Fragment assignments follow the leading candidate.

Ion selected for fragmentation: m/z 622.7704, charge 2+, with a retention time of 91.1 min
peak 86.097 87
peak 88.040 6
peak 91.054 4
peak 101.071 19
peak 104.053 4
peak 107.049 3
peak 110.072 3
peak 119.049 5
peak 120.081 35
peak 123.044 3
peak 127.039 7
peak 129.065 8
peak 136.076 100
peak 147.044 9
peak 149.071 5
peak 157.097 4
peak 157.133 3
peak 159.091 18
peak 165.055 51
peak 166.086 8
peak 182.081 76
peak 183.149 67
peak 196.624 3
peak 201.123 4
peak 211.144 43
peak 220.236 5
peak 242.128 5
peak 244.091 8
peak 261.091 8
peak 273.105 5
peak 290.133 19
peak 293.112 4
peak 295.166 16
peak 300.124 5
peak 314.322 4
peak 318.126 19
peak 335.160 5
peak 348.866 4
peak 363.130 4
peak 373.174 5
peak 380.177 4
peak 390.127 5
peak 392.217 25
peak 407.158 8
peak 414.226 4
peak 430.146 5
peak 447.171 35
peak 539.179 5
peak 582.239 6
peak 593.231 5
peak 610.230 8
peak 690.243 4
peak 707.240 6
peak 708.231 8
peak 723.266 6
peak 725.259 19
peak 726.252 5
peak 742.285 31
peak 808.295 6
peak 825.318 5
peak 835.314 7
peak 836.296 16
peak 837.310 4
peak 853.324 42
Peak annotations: 86.10 Imm-L/I | 88.04 Imm-D | 101.07 Imm-Q | 104.05 Imm-M | 136.08 Imm-Y | 159.09 Imm-W | 182.08 y1 | 183.15 int PL-CO | 211.14 int PL | 244.09 int DQ | 261.09 int ME | 290.13 a2 | 293.11 int EY | 295.17 y2 | 318.13 b2 | 392.22 y3 | 407.16 int YDQ | 447.17 b3 | 539.18 int MEYD | 582.24 a4 | 610.23 b4 | 707.24 b5-H2O | 725.26 b5 | 825.32 a6 | 835.31 b6-H2O | 836.30 b6-NH3 | 853.32 b6
Suggested sequence: WMEYDQPLY
Match probability: 99%
Modified residues: none
Elemental formula: C59H77N11O17S
Precursor error: +3.4 ppm
Explained intensity: 70%
Backbone bonds with an ion: 7 of 8
Source protein: Contactin-associated protein 1 (CNTNAP1, P78357)
Organism: Homo sapiens
Order taken from the database: W1-M2

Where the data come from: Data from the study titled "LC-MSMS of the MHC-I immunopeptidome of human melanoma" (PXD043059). The sample was obtained from Homo sapiens. Sample conditions: extract: MHC class I immunoprecipitated peptides. Digestion: none; peptides measured without protease treatment. Note that the instrument was orbitrap.